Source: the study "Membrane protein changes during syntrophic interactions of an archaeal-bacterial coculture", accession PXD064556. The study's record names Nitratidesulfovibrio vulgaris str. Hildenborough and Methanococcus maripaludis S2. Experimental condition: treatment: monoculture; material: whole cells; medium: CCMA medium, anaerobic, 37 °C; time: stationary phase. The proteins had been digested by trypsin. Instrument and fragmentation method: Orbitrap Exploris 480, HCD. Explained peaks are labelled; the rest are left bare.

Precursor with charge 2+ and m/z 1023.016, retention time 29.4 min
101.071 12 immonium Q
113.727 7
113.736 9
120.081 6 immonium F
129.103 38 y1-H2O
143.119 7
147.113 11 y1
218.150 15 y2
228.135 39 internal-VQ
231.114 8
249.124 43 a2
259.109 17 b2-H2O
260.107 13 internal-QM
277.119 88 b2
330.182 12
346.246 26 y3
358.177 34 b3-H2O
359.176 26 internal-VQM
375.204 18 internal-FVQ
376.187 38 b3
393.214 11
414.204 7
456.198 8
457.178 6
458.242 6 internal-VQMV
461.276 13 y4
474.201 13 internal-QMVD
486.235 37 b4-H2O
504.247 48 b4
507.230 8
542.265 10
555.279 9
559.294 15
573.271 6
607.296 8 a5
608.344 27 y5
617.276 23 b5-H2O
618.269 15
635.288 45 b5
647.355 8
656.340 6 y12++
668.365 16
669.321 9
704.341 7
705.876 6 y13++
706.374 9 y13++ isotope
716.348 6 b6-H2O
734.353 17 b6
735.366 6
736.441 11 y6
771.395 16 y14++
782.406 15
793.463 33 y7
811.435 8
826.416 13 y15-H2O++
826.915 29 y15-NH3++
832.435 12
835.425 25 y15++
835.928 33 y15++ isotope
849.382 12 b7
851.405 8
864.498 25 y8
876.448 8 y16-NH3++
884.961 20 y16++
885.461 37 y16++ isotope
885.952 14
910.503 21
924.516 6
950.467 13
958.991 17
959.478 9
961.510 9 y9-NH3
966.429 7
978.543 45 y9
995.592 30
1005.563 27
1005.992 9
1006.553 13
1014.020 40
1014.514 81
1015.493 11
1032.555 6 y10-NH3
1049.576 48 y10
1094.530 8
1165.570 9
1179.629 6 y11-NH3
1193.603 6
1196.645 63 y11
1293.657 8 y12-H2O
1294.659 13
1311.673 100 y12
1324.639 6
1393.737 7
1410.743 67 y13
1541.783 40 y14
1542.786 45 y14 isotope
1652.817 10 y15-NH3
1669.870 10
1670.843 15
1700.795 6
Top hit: EFVQMVDFANAGKFDKAK (prob. 99%)
PTMs: none
Calculated monoisotopic mass: 2044.0088 Da
Explained intensity: 70%
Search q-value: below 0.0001
Observed mass: 2044.017 Da